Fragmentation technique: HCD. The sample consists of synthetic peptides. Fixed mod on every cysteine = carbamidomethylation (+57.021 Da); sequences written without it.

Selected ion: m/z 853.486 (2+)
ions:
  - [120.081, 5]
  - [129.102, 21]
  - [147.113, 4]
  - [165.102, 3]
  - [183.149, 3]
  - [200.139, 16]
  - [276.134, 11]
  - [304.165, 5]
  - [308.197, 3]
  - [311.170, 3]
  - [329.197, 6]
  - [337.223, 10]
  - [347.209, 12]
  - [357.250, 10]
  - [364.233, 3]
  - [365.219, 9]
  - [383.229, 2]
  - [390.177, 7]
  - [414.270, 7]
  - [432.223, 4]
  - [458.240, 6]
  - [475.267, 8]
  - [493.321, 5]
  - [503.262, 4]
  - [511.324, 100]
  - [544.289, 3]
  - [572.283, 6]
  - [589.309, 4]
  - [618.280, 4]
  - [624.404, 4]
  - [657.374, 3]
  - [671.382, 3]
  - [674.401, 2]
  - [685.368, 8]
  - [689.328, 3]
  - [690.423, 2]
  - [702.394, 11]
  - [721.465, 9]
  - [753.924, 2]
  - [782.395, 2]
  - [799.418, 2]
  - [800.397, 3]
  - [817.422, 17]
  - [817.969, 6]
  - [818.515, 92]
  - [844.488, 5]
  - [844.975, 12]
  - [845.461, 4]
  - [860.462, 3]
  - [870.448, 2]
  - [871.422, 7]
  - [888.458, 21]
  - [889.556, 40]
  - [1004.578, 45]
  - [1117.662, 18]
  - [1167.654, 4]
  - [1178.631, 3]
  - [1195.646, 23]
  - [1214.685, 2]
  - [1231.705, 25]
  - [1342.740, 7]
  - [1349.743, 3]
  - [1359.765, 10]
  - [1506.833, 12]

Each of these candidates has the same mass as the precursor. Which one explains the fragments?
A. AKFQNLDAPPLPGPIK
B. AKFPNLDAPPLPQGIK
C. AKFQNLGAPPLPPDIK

A = AKFQNLDAPPLPGPIK. b and y ions matched in the spectrum: 23 for A, 8 for B and 13 for C.

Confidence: secure
What each peak is:
- y(1), 147.113
- y(3), 357.250
- y(4), 414.270
- y(5), 511.324
- y(6), 624.404
- y(7), 721.465
- y(8), 818.515
- y(9), 889.556
- y(10), 1004.578
- y(11), 1117.662
- y(12), 1231.705
- y(13), 1359.765
- y(14), 1506.833
- y(14)²⁺, 753.924
- y(15)²⁺, 817.969
- b(2), 200.139
- b(3), 347.209
- b(4), 475.267
- b(5), 589.309
- b(6), 702.394
- b(7), 817.422
- b(8), 888.458
- b(11), 1195.646
- y(1)-H2O, 129.102
- y(12)-NH3, 1214.685
- y(13)-NH3, 1342.740
- y(13)-H2O²⁺, 671.382
- b(3)-H2O, 329.197
- b(4)-NH3, 458.240
- b(5)-NH3, 572.283
- b(6)-NH3, 685.368
- b(7)-NH3, 800.397
- b(8)-H2O, 870.448
- b(11)-NH3, 1178.631
- a(6), 674.401
- a(8), 860.462
- a(11), 1167.654
- parent-H2O²⁺, 844.488
- parent-NH3²⁺, 844.975
- FQ internal, 276.134
- PPL internal, 308.197
- PLPG internal, 365.219
- FQN internal, 390.177
- FQNL internal, 503.262
- Imm-F, 120.081